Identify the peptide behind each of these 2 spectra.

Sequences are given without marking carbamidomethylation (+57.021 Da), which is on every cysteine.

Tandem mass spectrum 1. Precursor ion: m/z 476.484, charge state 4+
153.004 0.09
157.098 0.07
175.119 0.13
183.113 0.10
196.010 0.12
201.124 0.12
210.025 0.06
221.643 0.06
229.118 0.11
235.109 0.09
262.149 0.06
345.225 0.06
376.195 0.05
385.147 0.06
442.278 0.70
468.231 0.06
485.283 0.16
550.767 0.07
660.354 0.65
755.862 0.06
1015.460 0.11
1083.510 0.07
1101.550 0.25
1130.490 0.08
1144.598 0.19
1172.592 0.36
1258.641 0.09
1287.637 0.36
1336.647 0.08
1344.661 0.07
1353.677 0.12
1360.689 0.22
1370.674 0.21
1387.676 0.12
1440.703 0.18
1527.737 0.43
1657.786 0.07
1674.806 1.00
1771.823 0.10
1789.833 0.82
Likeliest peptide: LDFSSPRPNNDGGR(me)GGSR
How sure: 85%
Other candidates: anything else, probability 15%
Chemical formula: C77H123N29O28
Intensity explained: 53%
Cleavages seen: 9 of 17
From protein: Nuclear localization sequence-binding protein (NSR1, P27476)
Location: 340-357
Order not shown by the fragments: F3-S4, P6-R7, P8-D11, G12-R14
Interpreted peaks: 175.119 y1; 262.149 y2; 376.195 y4; 660.354 y7; 550.767 y11++; 1353.677 y13; 1440.703 y14; 1674.806 y16; 1789.833 y17; 229.118 b2; 1527.737 b14; 1336.647 y13-NH3; 1657.786 y16-NH3; 1771.823 y17-H2O; 755.862 b14-NH3++; 201.124 a2; 235.109 int FS

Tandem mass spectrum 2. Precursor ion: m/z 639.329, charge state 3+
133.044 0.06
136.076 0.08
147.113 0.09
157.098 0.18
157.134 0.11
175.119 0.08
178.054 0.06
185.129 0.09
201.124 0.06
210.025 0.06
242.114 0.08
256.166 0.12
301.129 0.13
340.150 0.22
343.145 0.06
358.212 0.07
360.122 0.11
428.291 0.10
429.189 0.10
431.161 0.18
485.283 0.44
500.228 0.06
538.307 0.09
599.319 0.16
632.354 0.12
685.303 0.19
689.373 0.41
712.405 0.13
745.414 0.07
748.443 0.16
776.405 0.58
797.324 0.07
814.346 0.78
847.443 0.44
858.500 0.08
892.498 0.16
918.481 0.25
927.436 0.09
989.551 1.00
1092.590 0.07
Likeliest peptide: YHQAANEIPGSPIFIMK
How sure: 99%
Chemical formula: C88H134N22O24S
Intensity explained: 45%
Cleavages seen: 10 of 16
From protein: Acetyl-CoA carboxylase (ACC1, Q00955)
Location: 275-291
Order not shown by the fragments: Y1-H2, A5-N6, G10-S11, P12-I13, F14-M16
Interpreted peaks: 147.113 y1; 538.307 y4; 748.443 y6; 892.498 y8; 989.551 y9; 301.129 b2; 429.189 b3; 500.228 b4; 685.303 b6; 814.346 b7; 927.436 b8; 797.324 b7-NH3; 242.114 int PGS; 358.212 int PIF; 599.319 int PGSPIF; 136.076 Imm-Y

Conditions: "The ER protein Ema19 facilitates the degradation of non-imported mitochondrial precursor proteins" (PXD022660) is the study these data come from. The study's record names Chlamydomonas reinhardtii and Saccharomyces cerevisiae. The study asks how the ER membrane protein Ema19 affects the fate of mitochondrial precursor proteins that fail to be imported in yeast. The peptides result from digestion with trypsin. Recorded on Q Exactive HF. The software merged each recognised isotope cluster into one peak at charge 1.